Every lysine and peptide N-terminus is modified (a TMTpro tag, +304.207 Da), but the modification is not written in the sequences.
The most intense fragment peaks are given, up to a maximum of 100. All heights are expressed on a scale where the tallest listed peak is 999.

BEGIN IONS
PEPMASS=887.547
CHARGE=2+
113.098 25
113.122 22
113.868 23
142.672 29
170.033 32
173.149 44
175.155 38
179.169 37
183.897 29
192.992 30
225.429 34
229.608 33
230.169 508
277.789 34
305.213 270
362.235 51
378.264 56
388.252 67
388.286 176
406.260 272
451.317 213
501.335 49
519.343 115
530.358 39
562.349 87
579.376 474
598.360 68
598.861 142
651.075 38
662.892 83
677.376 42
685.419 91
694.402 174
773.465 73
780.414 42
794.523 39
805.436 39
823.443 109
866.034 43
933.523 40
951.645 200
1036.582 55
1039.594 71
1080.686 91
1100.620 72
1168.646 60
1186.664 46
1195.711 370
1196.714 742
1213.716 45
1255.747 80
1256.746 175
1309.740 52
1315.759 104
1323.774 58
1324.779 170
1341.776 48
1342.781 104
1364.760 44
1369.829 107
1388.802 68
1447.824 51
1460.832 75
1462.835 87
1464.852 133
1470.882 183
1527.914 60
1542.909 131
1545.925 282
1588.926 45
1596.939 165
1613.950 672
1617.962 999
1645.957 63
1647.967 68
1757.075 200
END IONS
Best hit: TIKEDQK [99%]
Formula: C60[13C]21H139N13[15N]6O23; Monoisotopic mass: 1773.0818 Da; Intensity explained: 28%; Bonds covered: 6 of 6; Organism: Mus musculus; Precursor neutral mass: 1773.079 Da; Residues whose order the peaks leave open: none
Fragment assignments: 579.376: y2; 1195.711: b5; 406.260: b1; 305.213: intact tag; 451.317: y1; 951.645: b3; 694.402: y3; 519.343: b2; 823.443: y4; 1080.686: b4; 562.349: y2-NH3; 1255.747: y5; 598.360: b5++; 1323.774: b6; 378.264: a1; 501.335: b2-H2O; 677.376: y3-NH3; 805.436: y4-H2O

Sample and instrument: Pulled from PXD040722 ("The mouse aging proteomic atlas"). Sample species: Mus musculus. The sample: strain: C57BL/6J; genotype: wild type; mixed in run: ages 6, 15, 24 and 30 months. The protease here was trypsin. Instrument | Orbitrap Fusion Lumos.